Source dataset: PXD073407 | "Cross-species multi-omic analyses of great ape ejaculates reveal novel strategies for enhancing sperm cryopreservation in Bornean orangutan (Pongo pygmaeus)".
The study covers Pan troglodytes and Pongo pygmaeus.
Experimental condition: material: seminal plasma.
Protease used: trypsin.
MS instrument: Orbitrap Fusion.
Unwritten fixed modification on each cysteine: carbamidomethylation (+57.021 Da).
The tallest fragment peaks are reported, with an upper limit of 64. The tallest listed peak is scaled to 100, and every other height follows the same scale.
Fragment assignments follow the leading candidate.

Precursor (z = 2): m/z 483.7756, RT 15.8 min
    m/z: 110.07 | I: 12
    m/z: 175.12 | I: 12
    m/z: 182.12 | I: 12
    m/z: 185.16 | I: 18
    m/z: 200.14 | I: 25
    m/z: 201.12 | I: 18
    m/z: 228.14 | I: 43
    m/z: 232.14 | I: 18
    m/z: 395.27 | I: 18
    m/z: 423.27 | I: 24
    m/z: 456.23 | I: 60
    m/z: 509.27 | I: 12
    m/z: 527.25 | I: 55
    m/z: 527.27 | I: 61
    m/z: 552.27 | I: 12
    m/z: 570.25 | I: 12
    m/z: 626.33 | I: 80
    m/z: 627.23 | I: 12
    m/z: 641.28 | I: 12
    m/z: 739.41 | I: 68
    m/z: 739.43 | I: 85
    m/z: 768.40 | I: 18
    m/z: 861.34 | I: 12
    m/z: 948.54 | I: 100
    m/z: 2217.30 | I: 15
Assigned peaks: [(175.12, "y1 +R"), (232.14, "y2 +G"), (456.23, "y4 +SH"), (527.27, "y5 +A"), (626.33, "y6 +V"), (739.43, "y7 +L"), (228.14, "b2 +QV"), (200.14, "a2"), (110.07, "H immonium")]
Call: QVLVASHGR (prob. 99%)
PTMs: none; Calculated mass: 965.5407 Da; Mass error: -4.2 ppm; Explained intensity: 48%; Cleavages seen: 6 of 8; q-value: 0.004; Precursor neutral mass: 965.537 Da; Cleavage: one end was not made by the enzyme; Order not shown by the fragments: Q1-V2, S6-H7